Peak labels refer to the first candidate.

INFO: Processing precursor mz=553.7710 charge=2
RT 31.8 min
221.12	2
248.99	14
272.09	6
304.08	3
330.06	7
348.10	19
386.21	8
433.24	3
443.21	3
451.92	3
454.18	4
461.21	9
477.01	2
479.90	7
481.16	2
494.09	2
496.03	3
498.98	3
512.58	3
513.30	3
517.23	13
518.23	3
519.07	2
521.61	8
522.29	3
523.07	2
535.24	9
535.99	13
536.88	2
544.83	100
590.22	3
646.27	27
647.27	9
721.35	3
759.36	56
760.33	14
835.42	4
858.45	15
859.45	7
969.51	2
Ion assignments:
y2 +PR	272.09
y3 +N	386.21
y4 +M	517.23
y5 +E	646.27
y6 +I	759.36
y7 +V	858.45
b2 +M[Oxidation]T	248.99
b3 +V	348.10
b4 +I	461.21
b5 +E	590.22
b6 +M	721.35
b7 +N	835.42
b3-H2O	330.06
b4-H2O	443.21
a2	221.12
a4	433.24
precursor-H2O++	544.83
y4 isotope	518.23
y5 isotope	647.27
y6 isotope	760.33
y7 isotope	859.45
Ranked matches:
1) M[Oxidation]TVIEMNPR (high, 99%)
PTMs: oxidation on M1 | Error: +1.3 ppm | Bond coverage: 6 of 8 | Measured neutral mass: 1105.527 Da | Residues whose order the peaks leave open: M1-T2, P8-R9

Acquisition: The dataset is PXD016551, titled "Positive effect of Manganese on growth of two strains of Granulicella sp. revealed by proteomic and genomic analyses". The origin of the sample is Granulicella sp. Recorded for this sample: strain: WH15; genome: CP042596; material: cells (cytosolic protein extract); time: day 4 of growth; medium: PSYL5 medium. The sample was digested using trypsin. Peptides were fragmented with CID and the spectra were recorded on LTQ Orbitrap Velos. The fragment scans are low resolution (about ±0.5 m/z).